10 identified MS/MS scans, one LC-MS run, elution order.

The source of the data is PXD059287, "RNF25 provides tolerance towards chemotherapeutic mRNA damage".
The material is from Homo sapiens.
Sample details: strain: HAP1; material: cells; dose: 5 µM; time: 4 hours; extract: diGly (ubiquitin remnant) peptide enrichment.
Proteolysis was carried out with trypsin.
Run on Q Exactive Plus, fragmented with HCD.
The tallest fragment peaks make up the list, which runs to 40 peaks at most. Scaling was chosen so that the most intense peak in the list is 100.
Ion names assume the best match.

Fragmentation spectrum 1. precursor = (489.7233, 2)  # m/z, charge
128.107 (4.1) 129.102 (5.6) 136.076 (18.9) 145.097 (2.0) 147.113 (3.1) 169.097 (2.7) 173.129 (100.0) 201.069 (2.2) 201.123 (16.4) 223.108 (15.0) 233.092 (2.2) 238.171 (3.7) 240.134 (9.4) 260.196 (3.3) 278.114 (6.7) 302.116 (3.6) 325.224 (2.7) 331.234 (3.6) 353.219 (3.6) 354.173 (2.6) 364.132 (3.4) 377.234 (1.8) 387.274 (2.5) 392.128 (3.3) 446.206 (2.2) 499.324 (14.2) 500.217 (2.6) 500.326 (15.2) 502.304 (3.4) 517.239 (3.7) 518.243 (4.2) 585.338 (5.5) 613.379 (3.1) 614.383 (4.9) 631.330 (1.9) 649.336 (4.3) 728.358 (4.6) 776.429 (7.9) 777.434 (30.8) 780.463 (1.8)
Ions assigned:
387.274 y3 +VLR
502.304 y4 +D
649.336 y5 +M[+15.9949]
585.338 y5-CH4SO
631.330 y5-H2O
302.116 a2
First choice: TC[+125.0477]M[+15.9949]DVLR
Reliability: probable
Lower-ranked matches: none in contention

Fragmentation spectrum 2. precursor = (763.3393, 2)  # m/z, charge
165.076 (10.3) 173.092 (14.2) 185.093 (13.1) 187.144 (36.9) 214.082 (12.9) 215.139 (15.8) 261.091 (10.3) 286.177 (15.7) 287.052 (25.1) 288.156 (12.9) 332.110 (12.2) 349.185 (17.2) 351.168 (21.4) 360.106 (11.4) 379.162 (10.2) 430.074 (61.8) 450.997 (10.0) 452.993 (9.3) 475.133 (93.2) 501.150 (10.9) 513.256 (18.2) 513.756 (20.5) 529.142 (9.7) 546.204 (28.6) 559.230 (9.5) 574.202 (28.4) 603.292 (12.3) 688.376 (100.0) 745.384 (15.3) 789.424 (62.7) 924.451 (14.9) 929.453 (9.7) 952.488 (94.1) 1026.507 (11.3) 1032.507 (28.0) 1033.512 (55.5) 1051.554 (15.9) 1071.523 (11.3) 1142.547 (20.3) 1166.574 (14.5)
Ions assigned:
349.185 y3 +SSR
688.376 y5 +PK[+114.0429]
789.424 y6 +T
952.488 y7 +Y
1051.554 y8 +V
1166.574 y9 +D
360.106 b2 +C[+125.0477]M
475.133 b3 +D
574.202 b4 +V
332.110 a2
546.204 a4
First choice: C[+125.0477]MDVYTPK[+114.0429]SSR
Reliability: probable
Lower-ranked matches: none in contention

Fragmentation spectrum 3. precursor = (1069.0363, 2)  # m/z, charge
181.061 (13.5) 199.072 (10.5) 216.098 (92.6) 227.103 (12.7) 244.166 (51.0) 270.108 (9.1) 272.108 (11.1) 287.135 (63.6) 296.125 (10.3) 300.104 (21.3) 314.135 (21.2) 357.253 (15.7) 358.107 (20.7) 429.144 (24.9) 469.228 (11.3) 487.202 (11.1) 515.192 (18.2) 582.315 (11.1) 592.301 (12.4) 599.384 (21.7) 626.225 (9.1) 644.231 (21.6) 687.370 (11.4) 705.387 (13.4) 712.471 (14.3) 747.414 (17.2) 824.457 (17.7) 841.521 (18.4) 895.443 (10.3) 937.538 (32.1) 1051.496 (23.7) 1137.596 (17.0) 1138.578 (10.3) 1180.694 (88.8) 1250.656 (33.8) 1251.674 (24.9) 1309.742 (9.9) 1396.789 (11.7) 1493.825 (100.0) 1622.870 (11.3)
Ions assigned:
244.166 y2 +PK
357.253 y3 +L
599.384 y4 +K[+114.0429]
712.471 y5 +I
841.521 y6 +E
1180.694 y9 +PEI
1309.742 y10 +E
1493.825 y12 +PS
747.414 y12++
1622.870 y13 +E
216.098 b2 +SQ
287.135 b3 +A
515.192 b4 +C[+125.0477]
644.231 b5 +E
199.072 b2-NH3
270.108 b3-NH3
626.225 b5-H2O
227.103 EP internal
272.108 AC[+125.0477]-CO internal
296.125 EPS-H2O internal
300.104 AC[+125.0477] internal
314.135 EPS internal
358.107 C[+125.0477]E internal
429.144 AC[+125.0477]E internal
469.228 EPEI internal
582.315 PEIEI internal
824.457 PEIEIK[+114.0429] internal
First choice: SQAC[+125.0477]EPSEPEIEIK[+114.0429]LPK
Reliability: probable
Lower-ranked matches: none in contention

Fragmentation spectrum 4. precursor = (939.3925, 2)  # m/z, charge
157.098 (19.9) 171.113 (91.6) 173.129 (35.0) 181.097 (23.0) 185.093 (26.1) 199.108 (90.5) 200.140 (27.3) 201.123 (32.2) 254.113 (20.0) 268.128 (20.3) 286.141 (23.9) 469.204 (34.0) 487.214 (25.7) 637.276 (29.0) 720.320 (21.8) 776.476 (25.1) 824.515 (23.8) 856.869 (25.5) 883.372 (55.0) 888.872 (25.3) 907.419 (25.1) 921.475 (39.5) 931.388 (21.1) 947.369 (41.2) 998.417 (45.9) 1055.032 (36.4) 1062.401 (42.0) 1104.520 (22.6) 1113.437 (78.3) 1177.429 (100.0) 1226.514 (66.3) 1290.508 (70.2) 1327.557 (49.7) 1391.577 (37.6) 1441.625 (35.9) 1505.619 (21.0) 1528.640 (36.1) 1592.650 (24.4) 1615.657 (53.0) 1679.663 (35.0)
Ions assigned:
637.276 y4
947.369 y6 +YM[+15.9949]
1062.401 y7 +D
1177.429 y8 +D
1290.508 y9 +L
1391.577 y10 +T
1505.619 y11 +N
1592.650 y12 +S
1679.663 y13 +S
888.872 y14++ +P
199.108 b2 +TP
286.141 b3 +S
487.214 b5 +SN
931.388 b9
883.372 y6-CH4SO
1113.437 y8-CH4SO
1226.514 y9-CH4SO
1327.557 y10-CH4SO
1528.640 y12-CH4SO
856.869 y14-CH4SO++
181.097 b2-H2O
268.128 b3-H2O
469.204 b5-H2O
171.113 a2
157.098 PS-CO internal
185.093 PS internal
First choice: TPSSNTLDDYM[+15.9949]SC[+125.0477]FR
Reliability: probable
Lower-ranked matches: none in contention

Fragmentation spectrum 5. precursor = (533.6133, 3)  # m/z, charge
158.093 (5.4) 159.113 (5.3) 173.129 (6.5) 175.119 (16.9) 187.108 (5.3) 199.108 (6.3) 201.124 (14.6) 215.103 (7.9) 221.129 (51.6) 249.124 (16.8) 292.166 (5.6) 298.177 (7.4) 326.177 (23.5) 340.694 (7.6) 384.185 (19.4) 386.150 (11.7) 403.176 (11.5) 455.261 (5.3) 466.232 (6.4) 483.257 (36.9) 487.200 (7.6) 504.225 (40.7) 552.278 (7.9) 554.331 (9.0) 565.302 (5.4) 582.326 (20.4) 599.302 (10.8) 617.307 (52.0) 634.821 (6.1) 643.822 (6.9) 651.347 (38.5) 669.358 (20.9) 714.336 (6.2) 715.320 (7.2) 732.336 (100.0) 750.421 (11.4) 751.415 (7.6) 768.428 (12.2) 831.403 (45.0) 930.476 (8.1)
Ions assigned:
175.119 y1 +R
403.176 y2 +C[+125.0477]
504.225 y3 +T
617.307 y4 +L
732.336 y5 +D
831.403 y6 +V
930.476 y7 +V
298.177 b3 +VPT
483.257 b5 +AN
582.326 b6 +V
669.358 b7 +S
768.428 b8 +V
158.093 y1-NH3
386.150 y2-NH3
487.200 y3-NH3
599.302 y4-H2O
466.232 b5-NH3
565.302 b6-NH3
651.347 b7-H2O
750.421 b8-H2O
455.261 a5
554.331 a6
159.113 VS-CO internal
187.108 VS internal
199.108 PT internal
215.103 VD internal
384.185 PTAN internal
First choice: VPTANVSVVDLTC[+125.0477]R
Reliability: probable
Lower-ranked matches: none in contention

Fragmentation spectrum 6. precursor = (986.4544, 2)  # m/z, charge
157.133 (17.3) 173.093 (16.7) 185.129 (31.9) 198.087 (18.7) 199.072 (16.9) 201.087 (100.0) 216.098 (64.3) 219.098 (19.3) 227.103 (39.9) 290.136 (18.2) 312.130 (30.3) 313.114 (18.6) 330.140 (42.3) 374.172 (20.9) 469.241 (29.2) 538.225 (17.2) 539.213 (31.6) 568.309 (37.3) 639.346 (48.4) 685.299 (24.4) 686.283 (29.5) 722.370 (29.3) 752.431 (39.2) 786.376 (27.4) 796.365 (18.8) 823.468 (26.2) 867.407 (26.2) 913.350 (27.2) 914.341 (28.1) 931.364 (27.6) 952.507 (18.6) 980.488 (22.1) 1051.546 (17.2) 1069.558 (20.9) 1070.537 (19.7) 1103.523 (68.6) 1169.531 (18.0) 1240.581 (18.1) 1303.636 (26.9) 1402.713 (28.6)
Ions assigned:
219.098 y2 +EA
290.136 y3 +A
216.098 b2 +QS
330.140 b3 +N
931.364 b7
201.087 y2-H2O
198.087 b2-H2O
199.072 b2-NH3
312.130 b3-H2O
313.114 b3-NH3
538.225 b5-H2O
539.213 b5-NH3
685.299 b6-H2O
686.283 b6-NH3
913.350 b7-H2O
914.341 b7-NH3
157.133 AL-CO internal
185.129 AL internal
227.103 PE internal
374.172 PEF internal
469.241 PEK[+114.0429] internal
568.309 PEK[+114.0429]V internal
639.346 PEK[+114.0429]VA internal
752.431 PEK[+114.0429]VAL internal
First choice: QSNPEFC[+125.0477]PEK[+114.0429]VALAEA
Reliability: probable
Lower-ranked matches: none in contention

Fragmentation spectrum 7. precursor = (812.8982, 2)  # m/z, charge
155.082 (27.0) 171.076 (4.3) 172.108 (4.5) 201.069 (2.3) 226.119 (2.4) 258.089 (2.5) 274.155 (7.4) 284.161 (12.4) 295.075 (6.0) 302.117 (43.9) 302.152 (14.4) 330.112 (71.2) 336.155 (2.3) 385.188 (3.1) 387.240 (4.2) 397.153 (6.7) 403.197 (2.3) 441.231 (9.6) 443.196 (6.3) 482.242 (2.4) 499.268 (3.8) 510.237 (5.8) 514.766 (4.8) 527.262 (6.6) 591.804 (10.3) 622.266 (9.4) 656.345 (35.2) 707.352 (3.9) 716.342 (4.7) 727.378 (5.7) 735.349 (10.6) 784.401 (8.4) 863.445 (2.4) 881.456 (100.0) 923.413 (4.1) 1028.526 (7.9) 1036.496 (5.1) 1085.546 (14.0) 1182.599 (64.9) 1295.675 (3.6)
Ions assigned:
656.345 y5
727.378 y6 +A
784.401 y7 +G
881.456 y8 +P
441.231 y8++
1028.526 y9 +F
514.766 y9++
1085.546 y10 +G
1182.599 y11 +P
591.804 y11++
1295.675 y12 +L
330.112 b2 +TC[+125.0477]
443.196 b3 +L
302.117 a2
155.082 PG internal
226.119 PGA internal
302.152 PGF internal
397.153 APC[+125.0477] internal
510.237 PC[+125.0477]AI internal
527.262 PGFPGA internal
622.266 PGAPC[+125.0477]A internal
First choice: TC[+125.0477]LPGFPGAPC[+125.0477]AIK
Reliability: probable
Lower-ranked matches: none in contention

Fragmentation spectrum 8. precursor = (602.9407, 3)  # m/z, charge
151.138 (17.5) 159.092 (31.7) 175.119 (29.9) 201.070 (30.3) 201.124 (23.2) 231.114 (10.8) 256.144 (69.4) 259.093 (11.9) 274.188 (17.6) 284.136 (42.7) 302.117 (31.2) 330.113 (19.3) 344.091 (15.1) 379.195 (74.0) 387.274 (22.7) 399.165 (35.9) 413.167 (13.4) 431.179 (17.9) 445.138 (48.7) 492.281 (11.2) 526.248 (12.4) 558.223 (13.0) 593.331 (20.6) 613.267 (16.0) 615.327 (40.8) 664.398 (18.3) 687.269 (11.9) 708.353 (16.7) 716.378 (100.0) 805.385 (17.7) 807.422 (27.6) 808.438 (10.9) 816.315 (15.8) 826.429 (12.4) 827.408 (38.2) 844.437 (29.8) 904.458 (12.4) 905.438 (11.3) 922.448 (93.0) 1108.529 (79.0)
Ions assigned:
175.119 y1 +R
274.188 y2 +V
387.274 y3 +L
615.327 y4 +C[+125.0477]
716.378 y5 +T
844.437 y6 +Q
330.113 b2 +TC[+125.0477]
445.138 b3 +D
558.223 b4 +L
687.269 b5 +E
816.315 b6 +E
826.429 y6-H2O
827.408 y6-NH3
302.117 a2
First choice: TC[+125.0477]DLEEFQTC[+125.0477]LVR
Reliability: probable
Lower-ranked matches: none in contention

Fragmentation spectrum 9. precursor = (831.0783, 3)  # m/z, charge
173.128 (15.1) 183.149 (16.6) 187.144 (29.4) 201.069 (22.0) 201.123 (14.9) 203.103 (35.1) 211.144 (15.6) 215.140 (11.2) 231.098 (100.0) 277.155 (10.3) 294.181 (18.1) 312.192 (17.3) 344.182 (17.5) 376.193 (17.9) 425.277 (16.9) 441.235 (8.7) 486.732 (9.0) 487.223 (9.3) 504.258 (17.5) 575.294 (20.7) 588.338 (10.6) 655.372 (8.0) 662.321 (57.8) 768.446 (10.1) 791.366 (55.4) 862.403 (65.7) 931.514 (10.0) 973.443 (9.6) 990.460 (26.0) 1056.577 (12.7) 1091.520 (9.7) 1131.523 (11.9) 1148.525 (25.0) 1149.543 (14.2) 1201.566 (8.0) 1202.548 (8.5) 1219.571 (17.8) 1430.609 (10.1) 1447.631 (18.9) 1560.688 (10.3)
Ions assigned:
376.193 y3 +SNR
504.258 y4 +Q
575.294 y5 +A
662.321 y6 +S
791.366 y7 +E
862.403 y8 +A
990.460 y9 +Q
1091.520 y10 +T
1148.525 y11 +G
1219.571 y12 +A
1447.631 y13 +C[+125.0477]
1560.688 y14 +L
231.098 b2 +TE
344.182 b3 +L
441.235 b4 +P
655.372 b6 +LT
768.446 b7 +L
931.514 b8 +Y
487.223 y4-NH3
973.443 y9-NH3
486.732 y9-H2O++
1131.523 y11-NH3
1201.566 y12-H2O
1202.548 y12-NH3
1430.609 y13-NH3
203.103 a2
183.149 LP-CO internal
187.144 LT-CO internal
211.144 LP internal
215.140 LT internal
277.155 LY internal
294.181 PLT-H2O internal
312.192 PLT internal
425.277 LPLT internal
588.338 PLTLY internal
First choice: TELPLTLYLC[+125.0477]AGTQAESAQSNR
Reliability: probable
Lower-ranked matches: none in contention

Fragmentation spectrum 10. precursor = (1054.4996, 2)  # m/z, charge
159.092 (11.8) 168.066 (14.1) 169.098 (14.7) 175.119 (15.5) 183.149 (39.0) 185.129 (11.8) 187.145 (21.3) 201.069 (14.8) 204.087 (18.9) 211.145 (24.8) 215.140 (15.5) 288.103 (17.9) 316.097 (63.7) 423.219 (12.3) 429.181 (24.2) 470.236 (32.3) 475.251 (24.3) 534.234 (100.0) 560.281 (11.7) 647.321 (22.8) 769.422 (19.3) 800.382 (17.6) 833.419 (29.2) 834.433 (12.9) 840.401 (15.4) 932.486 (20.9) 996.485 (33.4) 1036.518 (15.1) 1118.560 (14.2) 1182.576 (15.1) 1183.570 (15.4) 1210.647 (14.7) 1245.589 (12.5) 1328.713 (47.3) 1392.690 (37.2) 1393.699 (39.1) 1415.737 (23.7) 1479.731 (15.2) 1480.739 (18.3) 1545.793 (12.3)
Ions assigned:
175.119 y1 +R
534.234 y4 +PM[+15.9949]D
647.321 y5 +I
833.419 y7 +SV
996.485 y8 +Y
1392.690 y11 +PLW
1479.731 y12 +S
316.097 b2 +SC[+125.0477]
429.181 b3 +I
470.236 y4-CH4SO
769.422 y7-CH4SO
932.486 y8-CH4SO
1118.560 y9-CH4SO
1415.737 y12-CH4SO
288.103 a2
183.149 PL-CO internal
185.129 IA internal
211.145 PL internal
159.092 Imm-W
1393.699 y11 iso1
1480.739 y12 iso1
First choice: SC[+125.0477]IAESPLWYSVIPM[+15.9949]DR
Reliability: probable
Lower-ranked matches: none in contention